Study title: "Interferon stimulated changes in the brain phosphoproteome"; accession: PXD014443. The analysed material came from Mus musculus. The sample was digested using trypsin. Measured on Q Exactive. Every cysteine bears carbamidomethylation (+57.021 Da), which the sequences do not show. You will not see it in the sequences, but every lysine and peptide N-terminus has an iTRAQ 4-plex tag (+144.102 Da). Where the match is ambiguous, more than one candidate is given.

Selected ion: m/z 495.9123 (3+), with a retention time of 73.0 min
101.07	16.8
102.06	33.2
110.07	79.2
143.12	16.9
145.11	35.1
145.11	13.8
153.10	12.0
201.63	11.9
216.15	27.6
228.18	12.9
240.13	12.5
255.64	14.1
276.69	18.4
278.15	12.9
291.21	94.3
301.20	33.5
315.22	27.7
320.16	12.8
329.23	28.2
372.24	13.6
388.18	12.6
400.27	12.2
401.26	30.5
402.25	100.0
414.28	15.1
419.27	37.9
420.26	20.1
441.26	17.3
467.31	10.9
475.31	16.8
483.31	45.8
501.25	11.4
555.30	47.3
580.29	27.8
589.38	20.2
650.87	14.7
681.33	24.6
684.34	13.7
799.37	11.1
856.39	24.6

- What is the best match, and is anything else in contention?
  GLGS(+79.97)NEDGLQK
Assignment confidence: very strong, 99%

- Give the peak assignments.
  402.25 y2-NH3 | 291.21 y1 | 555.30 b5-H3PO4 | 419.27 y2 | 145.11 intact tag | 102.06 imm E | 401.26 y2-H2O | 315.22 b2 | 856.39 b8-H3PO4 | 589.38 y4 | 441.26 b4-H3PO4 | 101.07 imm Q | 684.34 b6-H3PO4 | 372.24 b3 | 201.63 y2-NH3++ | 799.37 b7-H3PO4